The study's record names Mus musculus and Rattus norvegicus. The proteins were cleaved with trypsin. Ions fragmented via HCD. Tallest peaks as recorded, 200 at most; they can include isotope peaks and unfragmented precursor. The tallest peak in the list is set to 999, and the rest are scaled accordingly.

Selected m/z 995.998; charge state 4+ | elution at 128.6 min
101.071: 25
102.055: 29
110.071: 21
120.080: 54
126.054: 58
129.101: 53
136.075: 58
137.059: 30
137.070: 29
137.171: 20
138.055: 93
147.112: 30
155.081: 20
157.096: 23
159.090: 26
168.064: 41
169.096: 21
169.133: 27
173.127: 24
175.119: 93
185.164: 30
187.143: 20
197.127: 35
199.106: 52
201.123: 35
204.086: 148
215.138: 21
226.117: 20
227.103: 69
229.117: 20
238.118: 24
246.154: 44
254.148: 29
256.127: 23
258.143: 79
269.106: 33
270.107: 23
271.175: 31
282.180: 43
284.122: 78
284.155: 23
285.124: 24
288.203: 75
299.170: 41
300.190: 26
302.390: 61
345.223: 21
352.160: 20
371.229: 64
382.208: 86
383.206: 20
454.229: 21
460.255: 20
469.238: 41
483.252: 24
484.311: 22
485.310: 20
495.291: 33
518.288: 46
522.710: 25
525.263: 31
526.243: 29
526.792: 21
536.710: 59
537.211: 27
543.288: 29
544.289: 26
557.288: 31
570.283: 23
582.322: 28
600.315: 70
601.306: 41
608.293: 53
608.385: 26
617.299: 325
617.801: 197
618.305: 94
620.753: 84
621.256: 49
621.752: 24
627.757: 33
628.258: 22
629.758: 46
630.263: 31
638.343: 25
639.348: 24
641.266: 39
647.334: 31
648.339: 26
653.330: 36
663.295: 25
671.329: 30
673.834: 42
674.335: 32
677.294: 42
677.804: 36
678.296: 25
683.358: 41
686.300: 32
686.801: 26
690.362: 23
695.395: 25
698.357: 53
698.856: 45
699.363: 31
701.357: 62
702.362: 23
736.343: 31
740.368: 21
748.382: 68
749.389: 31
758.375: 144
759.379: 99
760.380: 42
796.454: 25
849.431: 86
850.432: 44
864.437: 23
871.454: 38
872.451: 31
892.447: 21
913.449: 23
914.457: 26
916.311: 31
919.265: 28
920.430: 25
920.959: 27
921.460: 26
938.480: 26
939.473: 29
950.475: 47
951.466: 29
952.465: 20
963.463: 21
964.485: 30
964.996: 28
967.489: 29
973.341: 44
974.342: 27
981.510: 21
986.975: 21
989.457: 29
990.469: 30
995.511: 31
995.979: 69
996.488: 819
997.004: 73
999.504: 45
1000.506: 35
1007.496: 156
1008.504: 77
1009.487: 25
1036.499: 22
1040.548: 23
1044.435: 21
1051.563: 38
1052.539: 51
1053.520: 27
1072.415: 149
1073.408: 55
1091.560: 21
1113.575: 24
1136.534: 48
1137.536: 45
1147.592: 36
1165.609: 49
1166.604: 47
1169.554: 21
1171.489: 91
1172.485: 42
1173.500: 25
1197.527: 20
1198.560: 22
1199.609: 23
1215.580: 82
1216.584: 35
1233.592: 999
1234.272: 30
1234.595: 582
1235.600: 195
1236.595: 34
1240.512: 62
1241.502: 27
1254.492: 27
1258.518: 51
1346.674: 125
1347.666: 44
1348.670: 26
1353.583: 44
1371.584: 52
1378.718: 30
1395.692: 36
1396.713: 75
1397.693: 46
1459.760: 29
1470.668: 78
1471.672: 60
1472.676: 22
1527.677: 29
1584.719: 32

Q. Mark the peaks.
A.
175.119  y(1)
288.203  y(2)
518.288  y(4)
647.334  y(5)
748.382  y(6)
849.431  y(7)
950.475  y(8)
1007.496  y(9)
1136.534  y(10)
1233.592  y(11)
617.299  y(11) 2+
1346.674  y(12)
673.834  y(12) 2+
1459.760  y(13)
964.485  y(18) 2+
269.106  b(2)
526.243  b(5)
641.266  b(6)
916.311  b(8)
973.341  b(9)
1072.415  b(10)
536.710  b(10) 2+
1171.489  b(11)
1258.518  b(12)
629.758  b(12) 2+
1371.584  b(13)
686.300  b(13) 2+
1470.668  b(14)
1527.677  b(15)
1584.719  b(16)
920.430  b(19) 2+
271.175  y(2)-NH3
990.469  y(9)-NH3
1215.580  y(11)-H2O
608.293  y(11)-H2O 2+
1396.713  y(28)-H2O 2+
126.054  b(2)-H2O 2+
1240.512  b(12)-H2O
620.753  b(12)-H2O 2+
1353.583  b(13)-H2O
677.294  b(13)-H2O 2+
995.979  precursor 4+
129.101  internal-GV-CO
155.081  internal-GP
157.096  internal-GV
169.133  internal-PV-CO
173.127  internal-SL-CO
187.143  internal-LT-CO
197.127  internal-PV
199.106  internal-PE-CO
201.123  internal-SL
215.138  internal-LT
227.103  internal-PE
238.118  internal-PSA-H2O
254.148  internal-PVG
256.127  internal-PSA
258.143  internal-SAV
282.180  internal-VSL-H2O
284.122  internal-PEG
284.155  internal-SPV
299.170  internal-GQL
300.190  internal-VSL
382.208  internal-PVGQ
495.291  internal-PVGQL
557.288  internal-PSALTS
101.071  Imm-Q
102.055  Imm-E
110.071  Imm-H
285.124  internal-PEG isotope
383.206  internal-PVGQ isotope
537.211  b(10) 2+ isotope
617.801  y(11) 2+ isotope
618.305  y(11) 2+ 2nd isotope
621.256  b(12)-H2O 2+ isotope
621.752  b(12)-H2O 2+ 2nd isotope
630.263  b(12) 2+ isotope
648.339  y(5) isotope
674.335  y(12) 2+ isotope
677.804  b(13)-H2O 2+ isotope
678.296  b(13)-H2O 2+ 2nd isotope
686.801  b(13) 2+ isotope
749.389  y(6) isotope
850.432  y(7) isotope
951.466  y(8) isotope
952.465  y(8) 2nd isotope
964.996  y(18) 2+ isotope
974.342  b(9) isotope
1008.504  y(9) isotope
1073.408  b(10) isotope
1137.536  y(10) isotope
1172.485  b(11) isotope
1173.500  b(11) 2nd isotope
1216.584  y(11)-H2O isotope
1234.595  y(11) isotope
1235.600  y(11) 2nd isotope
1236.595  y(11) 3rd isotope
1241.502  b(12)-H2O isotope
1347.666  y(12) isotope
1348.670  y(12) 2nd isotope
1471.672  b(14) isotope
1472.676  b(14) 2nd isotope

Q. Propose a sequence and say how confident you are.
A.
  MHSAVDC(cam)N(deam)GVVSLVGGPSALTSPVGQLLPEGTTTETEIR (high, 98%)

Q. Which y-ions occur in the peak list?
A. y1, y2, y4, y5, y6, y7, y8, y9, y10, y11, y12, y13 and y18.

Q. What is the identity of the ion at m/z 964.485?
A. The peak at m/z 964.485 comes from y(18) 2+, that is, the last 18 residues (SPVGQLLPEGTTTETEIR), charge 2+.